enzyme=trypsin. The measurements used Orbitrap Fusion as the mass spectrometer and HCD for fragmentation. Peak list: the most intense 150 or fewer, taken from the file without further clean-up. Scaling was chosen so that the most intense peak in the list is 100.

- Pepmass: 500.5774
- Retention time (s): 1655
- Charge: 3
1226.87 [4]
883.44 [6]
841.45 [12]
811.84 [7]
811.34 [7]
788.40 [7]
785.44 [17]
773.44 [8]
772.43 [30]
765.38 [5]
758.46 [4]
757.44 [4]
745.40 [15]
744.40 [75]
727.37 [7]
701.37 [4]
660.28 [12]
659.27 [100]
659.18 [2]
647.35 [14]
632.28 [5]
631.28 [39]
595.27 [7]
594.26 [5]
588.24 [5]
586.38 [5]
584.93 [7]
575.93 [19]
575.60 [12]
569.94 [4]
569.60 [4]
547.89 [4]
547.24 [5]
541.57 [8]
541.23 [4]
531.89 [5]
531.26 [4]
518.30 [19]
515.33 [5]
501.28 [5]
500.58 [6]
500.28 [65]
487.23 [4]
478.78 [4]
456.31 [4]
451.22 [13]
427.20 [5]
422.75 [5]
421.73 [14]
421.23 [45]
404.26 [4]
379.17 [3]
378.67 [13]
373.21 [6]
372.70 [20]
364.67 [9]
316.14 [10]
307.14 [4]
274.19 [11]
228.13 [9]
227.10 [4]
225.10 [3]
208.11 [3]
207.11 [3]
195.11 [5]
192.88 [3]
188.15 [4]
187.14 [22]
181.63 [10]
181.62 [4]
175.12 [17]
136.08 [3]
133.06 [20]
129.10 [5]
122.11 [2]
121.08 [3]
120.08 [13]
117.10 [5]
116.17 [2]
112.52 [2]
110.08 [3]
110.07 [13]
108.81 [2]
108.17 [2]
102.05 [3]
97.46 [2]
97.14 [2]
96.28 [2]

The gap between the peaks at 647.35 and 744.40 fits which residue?
The spacing comes out at 97.05. That corresponds to proline (P), residue mass 97.05.

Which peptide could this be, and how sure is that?
GSDRDGAPPENTKR
Probability correct: 99%

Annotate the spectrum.
175.12: y1 | 404.26: y3 | 518.30: y4 | 647.35: y5 | 744.40: y6 | 372.70: y6^2 | 841.45: y7 | 421.23: y7^2 | 588.24: b6 | 659.27: b7 | 378.67: b8^2 | 427.20: b9^2 | 727.37: y6-NH3 | 631.28: a7 | 500.58: precursor^3 | 195.11: PP internal | 227.10: PE internal | 102.05: Imm-E | 373.21: y6^2 iso1 | 379.17: b8^2 iso1 | 421.73: y7^2 iso1 | 632.28: a7 iso1 | 660.28: b7 iso1 | 745.40: y6 iso1